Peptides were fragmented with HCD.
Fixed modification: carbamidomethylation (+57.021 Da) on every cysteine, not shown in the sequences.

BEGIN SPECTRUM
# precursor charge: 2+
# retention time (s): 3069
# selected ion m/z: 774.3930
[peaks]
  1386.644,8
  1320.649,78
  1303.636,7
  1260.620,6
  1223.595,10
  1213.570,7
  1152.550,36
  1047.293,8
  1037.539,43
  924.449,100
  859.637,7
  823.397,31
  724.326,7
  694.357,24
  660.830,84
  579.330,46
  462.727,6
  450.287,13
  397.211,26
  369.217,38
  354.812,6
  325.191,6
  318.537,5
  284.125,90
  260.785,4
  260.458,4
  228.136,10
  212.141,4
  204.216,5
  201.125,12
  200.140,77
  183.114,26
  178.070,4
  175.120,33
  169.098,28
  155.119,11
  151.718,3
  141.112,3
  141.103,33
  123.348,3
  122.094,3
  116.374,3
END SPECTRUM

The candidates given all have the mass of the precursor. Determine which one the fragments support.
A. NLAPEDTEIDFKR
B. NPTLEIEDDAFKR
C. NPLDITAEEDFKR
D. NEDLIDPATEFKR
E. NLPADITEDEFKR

(E)
Matching the b and y ions to the spectrum gives 6 for A, 2 for B, 6 for C, 3 for D and 14 for E.

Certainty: 0.99
Fragment annotation:
ion	m/z
y7	924.449
PAD internal	284.125
y11++	660.830
y11	1320.649
a2	200.140
y4	579.330
y8	1037.539
y9	1152.550
y1	175.120
PA-CO internal	141.103
y6	823.397
PA internal	169.098
LPAD internal	397.211
y5	694.357
y3	450.287
b2	228.136
y10	1223.595
y11-NH3	1303.636
b3	325.191
y7++	462.727